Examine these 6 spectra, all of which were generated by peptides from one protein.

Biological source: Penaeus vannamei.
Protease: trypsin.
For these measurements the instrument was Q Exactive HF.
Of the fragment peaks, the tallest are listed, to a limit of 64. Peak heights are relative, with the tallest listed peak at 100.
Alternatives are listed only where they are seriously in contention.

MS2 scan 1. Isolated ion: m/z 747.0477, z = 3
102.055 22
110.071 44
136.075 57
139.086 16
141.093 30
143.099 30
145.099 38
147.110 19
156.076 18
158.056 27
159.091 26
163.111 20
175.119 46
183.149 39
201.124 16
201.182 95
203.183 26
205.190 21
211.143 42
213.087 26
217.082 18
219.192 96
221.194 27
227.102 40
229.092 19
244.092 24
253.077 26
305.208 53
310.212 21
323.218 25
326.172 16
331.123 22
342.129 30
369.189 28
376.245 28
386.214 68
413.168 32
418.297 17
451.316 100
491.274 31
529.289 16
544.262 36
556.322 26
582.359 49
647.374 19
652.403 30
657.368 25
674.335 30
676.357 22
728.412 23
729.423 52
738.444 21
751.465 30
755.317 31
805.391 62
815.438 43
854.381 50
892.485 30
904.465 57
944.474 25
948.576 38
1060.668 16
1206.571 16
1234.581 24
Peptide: (itraq8)-ADGQEVSENLYFMK(itraq8)
Confidence: probable
Could also be: none found
Marked peaks:
451.316,y1
582.359,y2
729.423,y3
892.485,y4
376.245,b1
491.274,b2
676.357,b4
805.391,b5
904.465,b6
1234.581,b9
331.123,int(SEN)
102.055,imm(E)
136.075,imm(Y)

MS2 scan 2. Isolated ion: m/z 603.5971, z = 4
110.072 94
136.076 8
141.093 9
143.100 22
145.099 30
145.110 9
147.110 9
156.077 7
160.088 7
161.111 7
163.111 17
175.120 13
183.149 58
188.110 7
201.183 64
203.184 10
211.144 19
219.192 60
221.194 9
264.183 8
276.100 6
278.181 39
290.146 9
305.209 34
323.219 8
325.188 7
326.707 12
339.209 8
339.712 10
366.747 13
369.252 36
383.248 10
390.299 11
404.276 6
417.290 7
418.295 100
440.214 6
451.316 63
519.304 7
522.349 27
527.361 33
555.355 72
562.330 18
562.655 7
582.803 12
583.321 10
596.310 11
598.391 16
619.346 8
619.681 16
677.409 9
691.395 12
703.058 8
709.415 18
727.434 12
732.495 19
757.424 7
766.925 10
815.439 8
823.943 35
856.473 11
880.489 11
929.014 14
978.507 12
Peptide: (itraq8)-LHPINDK(itraq8)EEEFK(itraq8)
Confidence: secure
Could also be: none found
Marked peaks:
451.316,y1
598.391,y2
727.434,y3
856.473,y4
709.415,y6(2+)
766.925,y7(2+)
823.943,y8(2+)
880.489,y9(2+)
929.014,y10(2+)
619.681,y10(3+)
418.295,b1
555.355,b2
278.181,b2(2+)
326.707,b3(2+)
383.248,b4(2+)
519.304,b8(3+)
562.330,b9(3+)
815.439,y8-17(2+)
390.299,a1
527.361,a2
183.149,int(PI-28)
211.144,int(PI)
325.188,int(PIN)
440.214,int(PIND)
691.395,int(K(itraq8)EE)
110.072,imm(H)

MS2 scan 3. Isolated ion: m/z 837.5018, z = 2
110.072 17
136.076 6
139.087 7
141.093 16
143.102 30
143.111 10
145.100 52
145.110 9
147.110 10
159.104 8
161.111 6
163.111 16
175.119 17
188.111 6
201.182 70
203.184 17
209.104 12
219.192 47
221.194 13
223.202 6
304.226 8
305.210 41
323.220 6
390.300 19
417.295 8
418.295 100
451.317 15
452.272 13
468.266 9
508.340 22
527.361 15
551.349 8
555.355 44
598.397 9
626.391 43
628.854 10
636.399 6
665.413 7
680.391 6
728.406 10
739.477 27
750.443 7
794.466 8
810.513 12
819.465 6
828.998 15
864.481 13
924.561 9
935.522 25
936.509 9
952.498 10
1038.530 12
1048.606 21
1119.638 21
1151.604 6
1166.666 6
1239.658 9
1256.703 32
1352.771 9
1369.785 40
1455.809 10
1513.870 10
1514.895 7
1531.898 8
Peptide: (itraq8)-IHAIANNQGK(itraq8)
Confidence: secure
Could also be: none found
Marked peaks:
451.317,y1
508.340,y2
636.399,y3
750.443,y4
864.481,y5
935.522,y6
468.266,y6(2+)
1048.606,y7
1119.638,y8
1256.703,y9
628.854,y9(2+)
418.295,b1
555.355,b2
626.391,b3
739.477,b4
810.513,b5
924.561,b6
1166.666,b8
390.300,a1
527.361,a2
598.397,a3
209.104,int(HA)
110.072,imm(H)

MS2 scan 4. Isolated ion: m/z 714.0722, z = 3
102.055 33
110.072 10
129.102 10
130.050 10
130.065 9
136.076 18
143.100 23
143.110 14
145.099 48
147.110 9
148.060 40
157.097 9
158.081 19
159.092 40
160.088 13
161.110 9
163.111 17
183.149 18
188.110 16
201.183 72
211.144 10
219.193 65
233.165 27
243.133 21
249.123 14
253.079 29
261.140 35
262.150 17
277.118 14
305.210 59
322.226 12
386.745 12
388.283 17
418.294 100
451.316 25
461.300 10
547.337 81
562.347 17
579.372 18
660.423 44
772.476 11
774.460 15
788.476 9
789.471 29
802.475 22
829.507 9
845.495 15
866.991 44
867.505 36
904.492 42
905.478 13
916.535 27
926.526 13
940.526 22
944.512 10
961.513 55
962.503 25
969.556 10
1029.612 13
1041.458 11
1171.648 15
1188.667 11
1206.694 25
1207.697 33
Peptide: (itraq8)-IELEDGPLK(itraq8)EFLE
Confidence: secure
Could also be: none found
Marked peaks:
148.060,y1
261.140,y2
969.556,y5
418.294,b1
547.337,b2
660.423,b3
789.471,b4
904.492,b5
961.513,b6
1171.648,b8
802.475,b9(2+)
866.991,b10(2+)
940.526,b11(2+)
130.050,y1-18
243.133,y2-18
102.055,imm(E)
305.210,whole tag

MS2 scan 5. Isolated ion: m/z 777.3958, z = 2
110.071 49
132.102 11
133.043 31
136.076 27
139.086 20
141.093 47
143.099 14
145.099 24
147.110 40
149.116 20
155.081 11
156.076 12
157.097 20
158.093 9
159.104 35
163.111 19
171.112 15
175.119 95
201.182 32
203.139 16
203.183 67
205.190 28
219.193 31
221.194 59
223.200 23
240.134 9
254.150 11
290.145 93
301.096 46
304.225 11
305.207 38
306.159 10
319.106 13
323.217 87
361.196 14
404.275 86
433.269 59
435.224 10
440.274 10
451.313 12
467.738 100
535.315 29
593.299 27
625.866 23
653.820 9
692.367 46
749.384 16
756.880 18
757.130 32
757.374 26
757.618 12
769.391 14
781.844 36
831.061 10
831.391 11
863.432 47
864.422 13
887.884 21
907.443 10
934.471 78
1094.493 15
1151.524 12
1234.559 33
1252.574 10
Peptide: (itraq8)-QC(cam)VGNAC(cam)GTVAL
Confidence: probable
Could also be: none found
Marked peaks:
132.102,y1
203.139,y2
433.269,b1
593.299,b2
692.367,b3
749.384,b4
863.432,b5
934.471,b6
1094.493,b7
1151.524,b8
1252.574,b9
1234.559,b9-18
133.043,imm(C(cam))

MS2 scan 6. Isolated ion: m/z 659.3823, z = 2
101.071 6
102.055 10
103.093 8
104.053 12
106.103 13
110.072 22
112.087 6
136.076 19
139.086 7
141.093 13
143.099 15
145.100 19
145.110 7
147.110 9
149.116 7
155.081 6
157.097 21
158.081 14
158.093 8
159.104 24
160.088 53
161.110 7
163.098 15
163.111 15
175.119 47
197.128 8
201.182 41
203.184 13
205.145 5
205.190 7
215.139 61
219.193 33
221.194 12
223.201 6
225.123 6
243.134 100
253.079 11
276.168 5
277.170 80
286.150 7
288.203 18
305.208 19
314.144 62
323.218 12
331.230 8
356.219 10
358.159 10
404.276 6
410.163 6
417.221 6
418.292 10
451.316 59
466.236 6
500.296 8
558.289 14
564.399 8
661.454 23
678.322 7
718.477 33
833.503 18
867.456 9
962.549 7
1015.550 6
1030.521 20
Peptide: IELEDGPLK(itraq8)
Confidence: secure
Could also be: none found
Marked peaks:
451.316,y1
564.399,y2
661.454,y3
718.477,y4
833.503,y5
962.549,y6
243.134,b2
356.219,b3
867.456,b8
225.123,b2-18
215.139,a2
358.159,int(LED)
102.055,imm(E)

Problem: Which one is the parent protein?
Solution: Ubiquitin carboxyl-terminal hydrolase (C7M84_021681, A0A3R7LP93).

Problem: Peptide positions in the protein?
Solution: LHPINDKEEEFK (12-23), ADGQEVSENLYFMK (32-45), QCVGNACGTVAL (46-57), IHAIANNQGK (58-67), IELEDGPLK (68-76), IELEDGPLKEFLE (68-80).

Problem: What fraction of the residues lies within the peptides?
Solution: The peptides cover 61 of the 188 residues, i.e. 32%.